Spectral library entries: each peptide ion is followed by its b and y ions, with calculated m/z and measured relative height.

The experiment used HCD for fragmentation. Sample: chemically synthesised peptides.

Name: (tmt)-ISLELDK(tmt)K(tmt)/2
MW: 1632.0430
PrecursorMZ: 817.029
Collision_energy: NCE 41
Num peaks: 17
343.254 460 b1+
376.276 999 y1+
430.286 460 b2+
481.326 40 y4++
543.370 819 b3+
629.395 400 b7++
645.905 30 y7++
672.413 430 b4+
733.534 689 y2+
785.497 80 b5+
848.561 130 y3+
900.524 320 b6+
961.645 150 y4+
1090.687 90 y5+
1203.771 40 y6+
1257.782 30 b7+
1290.803 150 y7+

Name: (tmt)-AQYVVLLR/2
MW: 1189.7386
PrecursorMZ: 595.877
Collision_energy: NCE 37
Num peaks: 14
175.119 999 y1+
288.203 70 y2+
301.207 250 b1+
401.287 100 y3+
429.266 300 b2+
500.355 70 y4+
592.329 579 b3+
599.424 100 y5+
691.398 819 b4+
762.487 230 y6+
790.466 949 b5+
890.546 230 y7+
903.550 480 b6+
1016.634 140 b7+

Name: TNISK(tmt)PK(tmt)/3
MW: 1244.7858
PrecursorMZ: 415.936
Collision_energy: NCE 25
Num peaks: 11
216.098 589 b2+
237.168 90 y2++
329.182 70 b3+
376.276 120 y1+
387.240 30 b5++
415.797 290 y3++
416.214 50 b4+
459.313 999 y4++
473.328 979 y2+
515.855 669 y5++
572.876 60 y6++

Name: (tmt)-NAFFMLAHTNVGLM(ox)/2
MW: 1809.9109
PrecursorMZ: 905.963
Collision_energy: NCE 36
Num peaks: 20
166.053 400 y1+
279.137 140 y2+
336.159 90 y3+
344.213 200 b1+
415.250 240 b2+
435.227 70 y4+
562.319 350 b3+
581.307 500 b8++
631.831 579 b9++
688.853 549 b10++
709.387 599 b4+
738.387 170 b11++
766.898 370 b12++
787.377 40 y7+
823.440 60 b13++
840.428 959 b5+
953.512 739 b6+
971.498 40 y9+
1024.549 999 b7+
1161.608 60 b8+

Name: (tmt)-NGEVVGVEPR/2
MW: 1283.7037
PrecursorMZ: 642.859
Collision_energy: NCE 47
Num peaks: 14
175.119 549 y1+
272.172 999 y2+
344.213 110 b1+
401.235 110 b2+
500.283 20 y4+
530.277 599 b3+
557.304 50 y5+
629.346 390 b4+
656.373 30 y6+
728.414 160 b5+
755.441 50 y7+
785.435 240 b6+
884.484 30 y8+
941.505 30 y9+